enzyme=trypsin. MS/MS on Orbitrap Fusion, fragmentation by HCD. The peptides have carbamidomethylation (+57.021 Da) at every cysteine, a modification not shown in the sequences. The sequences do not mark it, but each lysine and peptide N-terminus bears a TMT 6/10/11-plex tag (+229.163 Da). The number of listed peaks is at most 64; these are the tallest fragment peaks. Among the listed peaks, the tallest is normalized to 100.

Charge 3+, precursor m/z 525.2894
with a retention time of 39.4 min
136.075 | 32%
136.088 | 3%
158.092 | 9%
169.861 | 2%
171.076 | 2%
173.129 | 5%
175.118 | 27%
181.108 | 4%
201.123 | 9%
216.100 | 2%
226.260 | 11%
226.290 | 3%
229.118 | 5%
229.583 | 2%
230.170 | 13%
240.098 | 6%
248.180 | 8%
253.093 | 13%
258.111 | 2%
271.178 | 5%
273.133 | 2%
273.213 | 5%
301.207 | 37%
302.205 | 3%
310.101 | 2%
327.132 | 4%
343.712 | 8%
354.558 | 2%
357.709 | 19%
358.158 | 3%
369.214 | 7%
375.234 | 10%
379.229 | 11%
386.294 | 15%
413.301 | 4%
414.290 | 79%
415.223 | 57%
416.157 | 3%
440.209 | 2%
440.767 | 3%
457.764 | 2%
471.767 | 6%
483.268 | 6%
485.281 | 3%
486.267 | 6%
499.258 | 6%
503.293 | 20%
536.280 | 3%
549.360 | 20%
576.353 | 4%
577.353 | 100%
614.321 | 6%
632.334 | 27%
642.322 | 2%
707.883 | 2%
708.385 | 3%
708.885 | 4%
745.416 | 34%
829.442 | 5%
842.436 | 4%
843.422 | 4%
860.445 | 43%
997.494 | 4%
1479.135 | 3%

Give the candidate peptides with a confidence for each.
* AIYHDLEQSIR	confident, 99%

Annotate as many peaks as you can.
136.075 is immonium Y, 158.092 is y1-NH3, 173.129 is int. SI-CO, 175.118 is y1, 201.123 is int. SI, 229.118 is int. DL, 230.170 is tag ion, 253.093 is int. HD, 271.178 is y2-NH3, 273.213 is a1, 301.207 is b1, 357.709 is b4++, 358.158 is int. DLE, 375.234 is y3, 386.294 is a2, 414.290 is b2, 415.223 is b5++, 416.157 is int. YHD, 471.767 is b6++, 485.281 is y4-H2O, 486.267 is y4-NH3, 499.258 is y8++, 503.293 is y4, 536.280 is b7++, 549.360 is a3, 577.353 is b3, 614.321 is y5-H2O, 632.334 is y5, 745.416 is y6, 829.442 is b5, 842.436 is y7-H2O, 843.422 is y7-NH3, 860.445 is y7, 997.494 is y8

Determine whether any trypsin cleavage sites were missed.
No, none.

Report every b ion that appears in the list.
b1, b2, b3, b4, b5, b6 and b7.

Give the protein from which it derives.
Protein kinase C and casein kinase substrate in neurons protein 2 (PACSIN2, Q9UNF0), residues 265 to 275.

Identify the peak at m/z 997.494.
m/z 997.494 represents y8, namely the last 8 residues (HDLEQSIR), charge 1+.